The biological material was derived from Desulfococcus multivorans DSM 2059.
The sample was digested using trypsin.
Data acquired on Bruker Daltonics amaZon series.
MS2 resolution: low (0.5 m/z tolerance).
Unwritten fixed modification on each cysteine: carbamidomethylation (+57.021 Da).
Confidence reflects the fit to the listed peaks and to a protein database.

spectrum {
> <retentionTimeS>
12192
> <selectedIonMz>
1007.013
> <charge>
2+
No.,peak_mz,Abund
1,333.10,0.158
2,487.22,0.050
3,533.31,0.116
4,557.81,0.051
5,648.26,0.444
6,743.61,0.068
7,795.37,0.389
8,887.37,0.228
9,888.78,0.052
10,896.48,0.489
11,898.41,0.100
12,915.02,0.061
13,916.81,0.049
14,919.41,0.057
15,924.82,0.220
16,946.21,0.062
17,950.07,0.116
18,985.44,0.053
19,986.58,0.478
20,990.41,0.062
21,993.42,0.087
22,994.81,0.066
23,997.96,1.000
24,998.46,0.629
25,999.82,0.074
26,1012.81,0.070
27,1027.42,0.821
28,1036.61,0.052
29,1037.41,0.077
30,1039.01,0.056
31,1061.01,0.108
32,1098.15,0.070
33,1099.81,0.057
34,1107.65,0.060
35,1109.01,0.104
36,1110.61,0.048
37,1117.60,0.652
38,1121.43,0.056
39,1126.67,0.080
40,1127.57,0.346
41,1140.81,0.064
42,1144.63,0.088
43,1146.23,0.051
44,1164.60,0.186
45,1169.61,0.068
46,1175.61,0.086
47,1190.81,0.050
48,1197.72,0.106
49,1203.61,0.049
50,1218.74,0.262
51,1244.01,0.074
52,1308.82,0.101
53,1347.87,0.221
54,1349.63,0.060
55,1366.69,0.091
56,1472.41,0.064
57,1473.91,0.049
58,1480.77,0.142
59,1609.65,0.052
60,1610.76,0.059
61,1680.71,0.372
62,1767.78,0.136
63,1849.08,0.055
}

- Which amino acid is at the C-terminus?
  That is lysine (K).

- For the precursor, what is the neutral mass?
  It is 2012.011 Da, since (m/z − 1.00728) × 2 gives that value.

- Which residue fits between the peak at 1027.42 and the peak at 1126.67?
  Gap 99.25: valine (V), residue mass 99.07.

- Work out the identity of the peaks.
  y3: 333.10
y5: 533.31
y6: 648.26
y7: 795.37
b8: 887.37
y8: 896.48
y16²⁺: 915.02
b9: 986.58
parent-H2O²⁺: 997.96
y9: 1027.42
b10: 1117.60
y10: 1126.67
y11: 1197.72
b11: 1218.74
b12-H2O: 1347.87
b13: 1480.77
b14: 1609.65
b14 isotope: 1610.76
b15: 1680.71
b16: 1767.78
b17-H2O: 1849.08

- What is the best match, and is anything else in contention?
  AIQDIFQAVMTFDEASVK [0.99]

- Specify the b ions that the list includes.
  b8, b9, b10, b11, b13, b14, b15 and b16.

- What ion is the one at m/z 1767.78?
  The peak at m/z 1767.78 is b16: the first 16 residues (AIQDIFQAVMTFDEAS), charge 1+.

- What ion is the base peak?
  That's parent-H2O²⁺ at m/z 997.96, in other words the whole peptide after loss of water.

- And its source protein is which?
  Cobalamin B12-binding domain protein (dsmv_2972, S7TLL7), residues 2 to 19.